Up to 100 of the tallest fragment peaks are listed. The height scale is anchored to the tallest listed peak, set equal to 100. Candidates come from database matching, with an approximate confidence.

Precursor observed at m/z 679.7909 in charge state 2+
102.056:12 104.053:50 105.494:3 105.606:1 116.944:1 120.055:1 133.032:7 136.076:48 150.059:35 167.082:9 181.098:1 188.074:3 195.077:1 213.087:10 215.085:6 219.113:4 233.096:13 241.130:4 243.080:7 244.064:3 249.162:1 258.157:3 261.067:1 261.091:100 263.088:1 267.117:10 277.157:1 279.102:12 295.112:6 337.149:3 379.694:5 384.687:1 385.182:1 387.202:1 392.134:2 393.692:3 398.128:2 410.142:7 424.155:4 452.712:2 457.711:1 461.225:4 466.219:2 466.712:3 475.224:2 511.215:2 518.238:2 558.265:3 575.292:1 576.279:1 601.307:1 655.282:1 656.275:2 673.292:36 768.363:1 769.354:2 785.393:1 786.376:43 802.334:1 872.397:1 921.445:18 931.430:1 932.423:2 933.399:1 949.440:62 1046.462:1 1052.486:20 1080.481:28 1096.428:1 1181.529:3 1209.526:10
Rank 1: TREGNDLYMEM
Match confidence: very strong
PTMs: none
Formula: C55H87N15O21S2
Bond coverage: 8 of 10
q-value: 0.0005
Source protein: ATP synthase subunit beta, chloroplastic (atpB, P06284)
Protein positions: 204-214
Organism: Marchantia polymorpha
Observed mass: 1357.567 Da
Peak identities:
  150.059 y1
  279.102 y2
  410.142 y3
  258.157 b2
  387.202 b3
  558.265 b5
  673.292 b6
  337.149 b6^2+
  786.376 b7
  393.692 b7^2+
  949.440 b8
  475.224 b8^2+
  1080.481 b9
  1209.526 b10
  261.091 y2-H2O
  392.134 y3-H2O
  241.130 b2-NH3
  655.282 b6-H2O
  768.363 b7-H2O
  769.354 b7-NH3
  384.687 b7-H2O^2+
  385.182 b7-NH3^2+
  931.430 b8-H2O
  466.219 b8-H2O^2+
  466.712 b8-NH3^2+
  921.445 a8
  1052.486 a9
  1181.529 a10
  249.162 LY-CO internal
  267.117 YM-CO internal
  277.157 LY internal
  295.112 YM internal
  424.155 YME internal
  102.056 imm. E
  104.053 imm. M
  136.076 imm. Y

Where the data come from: Sampled organism(s): Marchantia polymorpha. Digestion was done with trypsin. MS/MS on Q Exactive, fragmentation by HCD.